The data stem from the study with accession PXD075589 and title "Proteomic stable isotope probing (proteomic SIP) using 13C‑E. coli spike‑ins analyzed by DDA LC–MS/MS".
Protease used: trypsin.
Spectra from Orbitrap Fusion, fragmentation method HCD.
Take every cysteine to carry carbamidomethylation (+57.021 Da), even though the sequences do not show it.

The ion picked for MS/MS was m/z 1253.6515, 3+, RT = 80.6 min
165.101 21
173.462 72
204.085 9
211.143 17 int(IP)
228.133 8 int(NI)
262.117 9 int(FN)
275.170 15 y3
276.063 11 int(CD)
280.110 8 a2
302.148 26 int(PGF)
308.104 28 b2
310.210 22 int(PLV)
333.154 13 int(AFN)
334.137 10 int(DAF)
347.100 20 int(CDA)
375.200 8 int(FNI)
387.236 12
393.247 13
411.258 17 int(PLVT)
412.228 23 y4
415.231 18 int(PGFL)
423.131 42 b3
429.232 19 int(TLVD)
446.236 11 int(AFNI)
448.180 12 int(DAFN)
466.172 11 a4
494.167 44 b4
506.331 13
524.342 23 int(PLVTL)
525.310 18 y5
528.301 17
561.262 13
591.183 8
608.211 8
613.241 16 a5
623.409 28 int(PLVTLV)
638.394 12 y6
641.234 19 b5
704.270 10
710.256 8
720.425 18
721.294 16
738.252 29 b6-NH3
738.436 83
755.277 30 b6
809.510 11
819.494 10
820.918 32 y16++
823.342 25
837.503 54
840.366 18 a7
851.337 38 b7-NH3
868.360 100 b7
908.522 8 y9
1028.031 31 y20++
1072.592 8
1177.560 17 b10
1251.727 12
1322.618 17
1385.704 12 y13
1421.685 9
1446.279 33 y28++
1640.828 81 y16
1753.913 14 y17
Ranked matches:
  FCDAFNIPLVTLVDVPGFLPGTGQEYNGVILHGAK (90%)
Mods: only the fixed ones | Chemical formula: C174H264N42O49S | Calculated mass: 3757.9178 Da | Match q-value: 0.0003 | Order not shown by the fragments: F1-C2, P8-V10, T11-V15, P16-F18, P20-T22, G23-Y26, N27-V29, G33-K35